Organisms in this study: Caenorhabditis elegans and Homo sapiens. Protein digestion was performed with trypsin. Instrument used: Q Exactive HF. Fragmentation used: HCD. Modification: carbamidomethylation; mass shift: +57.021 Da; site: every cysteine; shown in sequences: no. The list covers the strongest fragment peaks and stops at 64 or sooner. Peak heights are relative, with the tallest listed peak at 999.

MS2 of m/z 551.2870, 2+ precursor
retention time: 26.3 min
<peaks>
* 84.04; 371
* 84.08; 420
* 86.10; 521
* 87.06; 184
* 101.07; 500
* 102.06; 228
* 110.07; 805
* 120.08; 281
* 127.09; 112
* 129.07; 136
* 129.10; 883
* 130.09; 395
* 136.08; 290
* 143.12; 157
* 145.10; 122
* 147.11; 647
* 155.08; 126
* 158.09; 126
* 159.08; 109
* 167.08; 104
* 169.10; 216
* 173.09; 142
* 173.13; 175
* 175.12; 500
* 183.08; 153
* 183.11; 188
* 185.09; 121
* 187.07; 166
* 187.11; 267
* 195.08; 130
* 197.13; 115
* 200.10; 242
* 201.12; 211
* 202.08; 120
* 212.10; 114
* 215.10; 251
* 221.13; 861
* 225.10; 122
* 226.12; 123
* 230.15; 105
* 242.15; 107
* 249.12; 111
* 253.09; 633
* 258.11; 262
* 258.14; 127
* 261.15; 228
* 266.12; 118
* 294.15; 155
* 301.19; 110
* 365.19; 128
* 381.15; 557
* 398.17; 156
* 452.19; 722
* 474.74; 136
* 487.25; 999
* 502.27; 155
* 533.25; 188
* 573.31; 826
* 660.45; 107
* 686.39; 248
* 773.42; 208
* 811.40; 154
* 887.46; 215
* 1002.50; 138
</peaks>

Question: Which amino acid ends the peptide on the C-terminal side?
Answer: Arginine, R.

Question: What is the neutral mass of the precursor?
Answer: The neutral mass is 1100.559 Da, from (m/z − 1.00728) × 2.

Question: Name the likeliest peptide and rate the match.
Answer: VN(+0.98)NSIAQAQR
Chance of being right: 0.99

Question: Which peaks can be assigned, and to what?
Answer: y1 = 175.12 | y4 = 502.27 | y5 = 573.31 | y6 = 686.39 | y7 = 773.42 | y8 = 887.46 | y9 = 1002.50 | b2 = 215.10 | y1-NH3 = 158.09 | b4-H2O = 398.17 | a2 = 187.11 | imm Q-NH3 = 84.04 | imm L/I = 86.10 | imm N = 87.06 | imm Q = 101.07

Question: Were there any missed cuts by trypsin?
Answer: No site was missed.